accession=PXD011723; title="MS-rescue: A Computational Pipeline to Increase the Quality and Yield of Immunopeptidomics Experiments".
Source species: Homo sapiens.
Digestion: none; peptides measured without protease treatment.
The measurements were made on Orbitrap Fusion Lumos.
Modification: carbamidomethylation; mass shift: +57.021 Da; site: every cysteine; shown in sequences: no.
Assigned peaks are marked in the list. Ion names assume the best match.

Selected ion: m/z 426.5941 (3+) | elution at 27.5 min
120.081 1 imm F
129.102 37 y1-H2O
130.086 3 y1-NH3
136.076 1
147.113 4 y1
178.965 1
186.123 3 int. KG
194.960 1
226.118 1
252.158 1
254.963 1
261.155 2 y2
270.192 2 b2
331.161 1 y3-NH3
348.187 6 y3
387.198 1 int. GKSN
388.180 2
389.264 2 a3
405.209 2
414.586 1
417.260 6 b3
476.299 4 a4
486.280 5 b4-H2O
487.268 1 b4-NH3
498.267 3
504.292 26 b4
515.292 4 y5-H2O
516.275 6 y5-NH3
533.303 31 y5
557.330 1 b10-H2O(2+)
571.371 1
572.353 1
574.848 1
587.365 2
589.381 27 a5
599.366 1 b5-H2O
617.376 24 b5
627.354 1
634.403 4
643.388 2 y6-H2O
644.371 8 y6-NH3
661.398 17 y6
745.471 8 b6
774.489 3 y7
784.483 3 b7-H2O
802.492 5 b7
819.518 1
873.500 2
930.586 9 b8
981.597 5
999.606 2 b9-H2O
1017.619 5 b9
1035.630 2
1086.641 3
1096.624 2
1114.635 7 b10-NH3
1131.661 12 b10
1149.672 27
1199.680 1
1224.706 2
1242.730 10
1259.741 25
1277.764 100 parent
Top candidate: RLFSLKGKSNK (prob. 99%)
Modifications: none
Calculated mass: 1276.7616 Da
Precursor mass error: -0.8 ppm
Explained intensity: 78%
Cleavages seen: 9 of 10
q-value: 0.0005
Protein's organism: Homo sapiens
Order not shown by the fragments: R1-L2